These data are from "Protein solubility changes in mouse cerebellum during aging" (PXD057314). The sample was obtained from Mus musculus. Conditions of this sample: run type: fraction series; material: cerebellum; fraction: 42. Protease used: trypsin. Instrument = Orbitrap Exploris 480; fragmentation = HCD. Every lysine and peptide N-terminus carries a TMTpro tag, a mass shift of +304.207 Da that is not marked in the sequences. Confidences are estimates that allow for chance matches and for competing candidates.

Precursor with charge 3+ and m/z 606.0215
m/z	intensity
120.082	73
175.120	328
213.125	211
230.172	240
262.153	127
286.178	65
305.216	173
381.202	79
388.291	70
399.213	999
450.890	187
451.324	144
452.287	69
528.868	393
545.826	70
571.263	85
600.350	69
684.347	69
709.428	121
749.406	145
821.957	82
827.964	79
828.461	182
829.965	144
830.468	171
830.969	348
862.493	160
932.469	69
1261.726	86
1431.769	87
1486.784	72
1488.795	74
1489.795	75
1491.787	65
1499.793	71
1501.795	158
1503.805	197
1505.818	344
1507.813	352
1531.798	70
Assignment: FKFTIGDHSR, probability 99%
Modified residues: only the fixed ones; Elemental formula: C71[13C]14H132N18[15N]4O21; Calculated mass: 1815.0288 Da; Precursor mass error: +7.6 ppm; Matched intensity: 34%; Species: Mus musculus; Precursor neutral mass: 1815.043 Da; Order not shown by the fragments: F3-T4, G6-D7
Annotation: {"175.120": "y1", "262.153": "y2", "399.213": "y3", "571.263": "y5", "684.347": "y6", "932.469": "y8", "452.287": "b1", "709.428": "b7(2+)", "381.202": "y3-H2O", "600.350": "precursor-NH3(3+)", "120.082": "imm F", "305.216": "cleaved tag"}